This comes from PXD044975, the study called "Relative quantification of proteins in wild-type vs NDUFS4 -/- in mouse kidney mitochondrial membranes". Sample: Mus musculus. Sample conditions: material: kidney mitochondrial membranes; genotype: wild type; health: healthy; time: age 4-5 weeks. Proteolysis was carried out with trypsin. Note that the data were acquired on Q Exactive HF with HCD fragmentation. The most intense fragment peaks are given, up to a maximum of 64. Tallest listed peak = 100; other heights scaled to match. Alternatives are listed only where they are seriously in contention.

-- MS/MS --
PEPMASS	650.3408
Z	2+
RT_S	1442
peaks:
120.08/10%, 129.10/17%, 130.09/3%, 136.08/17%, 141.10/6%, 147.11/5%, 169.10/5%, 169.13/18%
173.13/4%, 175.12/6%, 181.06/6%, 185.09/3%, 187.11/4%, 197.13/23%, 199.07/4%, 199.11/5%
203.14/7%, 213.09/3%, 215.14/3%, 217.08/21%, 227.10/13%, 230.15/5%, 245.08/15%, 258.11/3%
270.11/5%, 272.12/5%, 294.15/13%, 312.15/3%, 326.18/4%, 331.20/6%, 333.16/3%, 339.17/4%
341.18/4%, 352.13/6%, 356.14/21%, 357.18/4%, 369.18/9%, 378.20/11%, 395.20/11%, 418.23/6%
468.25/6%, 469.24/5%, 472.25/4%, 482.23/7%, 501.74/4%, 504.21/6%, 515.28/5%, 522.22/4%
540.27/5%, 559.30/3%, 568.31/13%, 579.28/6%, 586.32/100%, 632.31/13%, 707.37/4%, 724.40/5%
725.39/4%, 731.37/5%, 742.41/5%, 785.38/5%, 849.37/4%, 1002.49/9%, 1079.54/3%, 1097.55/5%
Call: QSKPVTTPEEIA (45%)
Precursor neutral mass: 1298.667 Da
Explained peaks: 199.07: b2-NH3 | 203.14: y2 | 326.18: b3-H2O | 356.14: internal PEE | 540.27: y5-H2O | 586.32: y11++ | 724.40: b7-H2O | 725.39: b7-NH3 | 742.41: b7 | 1079.54: b10-H2O | 1097.55: b10